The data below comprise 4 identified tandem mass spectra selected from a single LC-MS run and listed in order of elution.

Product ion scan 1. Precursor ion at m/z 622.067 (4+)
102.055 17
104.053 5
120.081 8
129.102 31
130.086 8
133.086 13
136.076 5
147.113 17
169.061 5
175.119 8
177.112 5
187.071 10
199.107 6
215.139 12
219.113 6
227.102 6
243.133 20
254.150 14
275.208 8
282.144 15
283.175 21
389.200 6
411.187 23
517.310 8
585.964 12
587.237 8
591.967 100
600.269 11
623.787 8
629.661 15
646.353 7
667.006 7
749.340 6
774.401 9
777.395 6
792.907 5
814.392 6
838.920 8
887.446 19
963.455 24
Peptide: [Acetyl]-KEGLELPEDEEEKKKQEEKK
How sure: 90%
Modifications: acetylation on the N-terminus
Assignments:
102.055 17 immonium E
104.053 5 unknown
120.081 8 unknown
129.102 31 y1-H2O
130.086 8 y1-NH3
133.086 13 unknown
136.076 5 unknown
147.113 17 y1
169.061 5 unknown
175.119 8 unknown
177.112 5 unknown
187.071 10 unknown
199.107 6 unknown
215.139 12 unknown
219.113 6 unknown
227.102 6 unknown
243.133 20 unknown
254.150 14 unknown
275.208 8 y2
282.144 15 b2-H2O
283.175 21 unknown
389.200 6 unknown
411.187 23 unknown
517.310 8 unknown
585.964 12 unknown
587.237 8 unknown
591.967 100 y14^3+
600.269 11 unknown
623.787 8 unknown
629.661 15 y15^3+
646.353 7 unknown
667.006 7 unknown
749.340 6 unknown
774.401 9 y12^2+
777.395 6 unknown
792.907 5 unknown
814.392 6 unknown
838.920 8 y13^2+
887.446 19 y14^2+
963.455 24 unknown

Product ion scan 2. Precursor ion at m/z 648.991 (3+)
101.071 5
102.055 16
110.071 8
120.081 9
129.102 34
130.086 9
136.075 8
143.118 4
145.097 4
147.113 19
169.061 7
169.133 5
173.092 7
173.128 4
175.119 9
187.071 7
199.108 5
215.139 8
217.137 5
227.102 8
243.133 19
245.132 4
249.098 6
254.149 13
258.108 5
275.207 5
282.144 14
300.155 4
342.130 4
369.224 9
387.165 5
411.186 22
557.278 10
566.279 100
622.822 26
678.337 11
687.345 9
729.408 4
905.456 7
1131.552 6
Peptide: [Carbamyl]-TKEGLELPEDEEEKKK
How sure: 90%
Modifications: carbamylation on the N-terminus
Assignments:
101.071 5 unknown
102.055 16 immonium E
110.071 8 unknown
120.081 9 unknown
129.102 34 y1-H2O
130.086 9 y1-NH3
136.075 8 unknown
143.118 4 unknown
145.097 4 unknown
147.113 19 y1
169.061 7 int EG-H2O
169.133 5 unknown
173.092 7 unknown
173.128 4 unknown
175.119 9 unknown
187.071 7 int EG
199.108 5 int PE-CO
215.139 8 int LE-CO
217.137 5 unknown
227.102 8 int PE
243.133 19 int LE
245.132 4 unknown
249.098 6 unknown
254.149 13 unknown
258.108 5 unknown
275.207 5 y2
282.144 14 int EGL-H2O
300.155 4 int EGL
342.130 4 int PED
369.224 9 unknown
387.165 5 unknown
411.186 22 unknown
557.278 10 y9-H2O^2+
566.279 100 y9^2+
622.822 26 y10^2+
678.337 11 y11-H2O^2+
687.345 9 y11^2+
729.408 4 unknown
905.456 7 y7
1131.552 6 y9

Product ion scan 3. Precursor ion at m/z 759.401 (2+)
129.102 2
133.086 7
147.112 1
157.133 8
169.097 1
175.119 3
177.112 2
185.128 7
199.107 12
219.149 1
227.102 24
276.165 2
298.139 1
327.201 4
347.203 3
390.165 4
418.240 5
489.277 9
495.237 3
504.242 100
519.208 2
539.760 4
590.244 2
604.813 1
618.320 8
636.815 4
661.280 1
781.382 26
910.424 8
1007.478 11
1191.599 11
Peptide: [Acetyl]-KRLAPEYEAAATR
How sure: 90%
Modifications: acetylation on the N-terminus; Source protein: Protein disulfide-isomerase A3 (PDIA3, P30101); Organism: Homo sapiens
Assignments:
129.102 2 unknown
133.086 7 unknown
147.112 1 unknown
157.133 8 int LA-CO
169.097 1 int AP
175.119 3 y1
177.112 2 unknown
185.128 7 int LA
199.107 12 int PE-CO
219.149 1 unknown
227.102 24 int PE
276.165 2 y2
298.139 1 int APE
327.201 4 unknown
347.203 3 y3
390.165 4 int PEY
418.240 5 y4
489.277 9 y5
495.237 3 y9-H2O^2+
504.242 100 y9^2+
519.208 2 int PEYE
539.760 4 y10^2+
590.244 2 int PEYEA
604.813 1 unknown
618.320 8 y6
636.815 4 unknown
661.280 1 int PEYEAA
781.382 26 y7
910.424 8 y8
1007.478 11 y9
1191.599 11 y11

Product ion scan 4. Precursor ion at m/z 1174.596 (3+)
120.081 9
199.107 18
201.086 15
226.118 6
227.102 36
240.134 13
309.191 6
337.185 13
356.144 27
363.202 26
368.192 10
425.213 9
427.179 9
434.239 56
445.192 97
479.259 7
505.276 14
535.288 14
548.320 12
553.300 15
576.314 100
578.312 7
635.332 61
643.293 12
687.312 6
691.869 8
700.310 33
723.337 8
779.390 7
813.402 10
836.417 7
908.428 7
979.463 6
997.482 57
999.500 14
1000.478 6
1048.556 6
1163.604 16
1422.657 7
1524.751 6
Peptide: AAPPPAAPPASAGAGNLLVDVFDGPAAQPSLGPTPEEA at M+1
How sure: 90%
Modifications: none; Source protein: AP-2 complex subunit alpha-1 (AP2A1, O95782); Organism: Homo sapiens
Assignments:
120.081 9 immonium F
199.107 18 int PT
201.086 15 y2-H2O
226.118 6 int QP
227.102 36 int PE
240.134 13 b3
309.191 6 a4
337.185 13 b4
356.144 27 int PEE
363.202 26 int APPP
368.192 10 int PAAQ
425.213 9 unknown
427.179 9 y4-H2O
434.239 56 b5
445.192 97 y4
479.259 7 unknown
505.276 14 b6
535.288 14 unknown
548.320 12 a7
553.300 15 int PSLGPT
576.314 100 b7
578.312 7 unknown
635.332 61 unknown
643.293 12 y6
687.312 6 unknown
691.869 8 unknown
700.310 33 y7
723.337 8 unknown
779.390 7 unknown
813.402 10 y8
836.417 7 unknown
908.428 7 unknown
979.463 6 y10-H2O
997.482 57 y10
999.500 14 unknown
1000.478 6 unknown
1048.556 6 unknown
1163.604 16 unknown
1422.657 7 unknown
1524.751 6 unknown

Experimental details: The sample was sourced from Homo sapiens. Sample details: strain: primary erythroid progenitor (CFU-E) cells; material: whole cell lysate; clinical group: healthy donor; treatment: unstimulated, growth factor deprived; method: label-free LC-MS/MS, Q Exactive. Fragmentation method: HCD.